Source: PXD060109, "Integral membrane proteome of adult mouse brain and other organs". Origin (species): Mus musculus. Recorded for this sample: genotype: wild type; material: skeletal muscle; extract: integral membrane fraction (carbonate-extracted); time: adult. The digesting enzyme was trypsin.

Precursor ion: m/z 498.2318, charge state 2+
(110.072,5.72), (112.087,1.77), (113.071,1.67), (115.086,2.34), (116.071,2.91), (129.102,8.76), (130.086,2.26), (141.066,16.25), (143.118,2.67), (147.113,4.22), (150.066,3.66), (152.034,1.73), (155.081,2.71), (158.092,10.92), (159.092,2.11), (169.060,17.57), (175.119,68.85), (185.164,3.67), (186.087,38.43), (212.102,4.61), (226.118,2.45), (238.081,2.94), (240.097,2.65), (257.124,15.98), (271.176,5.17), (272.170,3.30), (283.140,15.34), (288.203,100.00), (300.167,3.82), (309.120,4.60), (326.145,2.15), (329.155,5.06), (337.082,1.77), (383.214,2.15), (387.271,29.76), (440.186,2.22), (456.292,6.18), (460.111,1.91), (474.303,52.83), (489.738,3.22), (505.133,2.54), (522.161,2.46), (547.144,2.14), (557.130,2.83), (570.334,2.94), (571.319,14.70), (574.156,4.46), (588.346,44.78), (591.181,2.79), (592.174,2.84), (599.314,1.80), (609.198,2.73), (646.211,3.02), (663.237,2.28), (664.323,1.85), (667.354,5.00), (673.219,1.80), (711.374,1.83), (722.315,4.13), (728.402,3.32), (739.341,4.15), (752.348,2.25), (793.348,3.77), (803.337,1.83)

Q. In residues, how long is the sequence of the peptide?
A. Residue count: 9.

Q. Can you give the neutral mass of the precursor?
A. 994.449 Da, the result of (m/z minus 1.00728) times 2.

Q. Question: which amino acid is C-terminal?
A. Arginine, i.e. R.

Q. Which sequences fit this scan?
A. {"ANAC(triox)NSVIR": "good"}

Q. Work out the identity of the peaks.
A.
288.203: y2
175.119: y1
474.303: y4
588.346: y5
186.087: b2
387.271: y3
169.060: b2-NH3
257.124: b3
571.319: y5-NH3
158.092: a2
456.292: y4-H2O
271.176: y2-NH3
739.341: y6
722.315: y6-NH3
793.348: y7-NH3
570.334: y5-H2O
591.181: b6-H2O
609.198: b6
240.097: b3-NH3
505.133: b5-NH3
522.161: b5
803.337: b8-H2O
112.087: imm R-NH3
337.082: internal NAC(triox)